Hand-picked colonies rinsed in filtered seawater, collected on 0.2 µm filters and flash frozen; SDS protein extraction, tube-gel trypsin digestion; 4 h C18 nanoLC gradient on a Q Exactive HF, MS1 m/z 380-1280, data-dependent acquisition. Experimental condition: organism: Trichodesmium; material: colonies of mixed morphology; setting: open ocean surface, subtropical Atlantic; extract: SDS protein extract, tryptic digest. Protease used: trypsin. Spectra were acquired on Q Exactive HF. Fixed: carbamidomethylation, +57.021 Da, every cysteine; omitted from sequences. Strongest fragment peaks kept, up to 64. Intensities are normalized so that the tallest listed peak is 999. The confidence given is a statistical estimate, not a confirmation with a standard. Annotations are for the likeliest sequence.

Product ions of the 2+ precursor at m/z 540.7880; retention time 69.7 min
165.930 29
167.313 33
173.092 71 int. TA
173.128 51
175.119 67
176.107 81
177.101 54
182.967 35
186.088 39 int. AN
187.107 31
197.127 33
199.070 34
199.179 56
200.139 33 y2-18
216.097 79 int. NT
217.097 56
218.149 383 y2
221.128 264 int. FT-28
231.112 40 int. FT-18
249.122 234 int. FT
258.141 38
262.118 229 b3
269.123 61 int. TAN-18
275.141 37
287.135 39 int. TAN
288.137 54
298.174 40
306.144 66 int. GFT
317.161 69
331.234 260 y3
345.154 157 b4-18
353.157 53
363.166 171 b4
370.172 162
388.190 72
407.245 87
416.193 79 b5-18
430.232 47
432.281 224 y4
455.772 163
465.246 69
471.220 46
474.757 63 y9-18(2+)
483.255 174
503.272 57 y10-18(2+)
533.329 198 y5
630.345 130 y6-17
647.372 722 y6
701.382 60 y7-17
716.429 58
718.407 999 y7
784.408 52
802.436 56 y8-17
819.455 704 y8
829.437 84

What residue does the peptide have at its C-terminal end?
K, lysine.

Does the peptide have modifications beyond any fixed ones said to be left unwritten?
No, none.

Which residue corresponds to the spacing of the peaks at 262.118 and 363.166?
The spacing comes out at 101.048. That corresponds to threonine (T), residue mass 101.048.

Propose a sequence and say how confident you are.
GGFTANTTLAK [near certain, 99%]

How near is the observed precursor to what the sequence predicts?
m/z (calc) = 540.7878; error = +0.3 ppm.

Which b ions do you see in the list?
b3 and b4.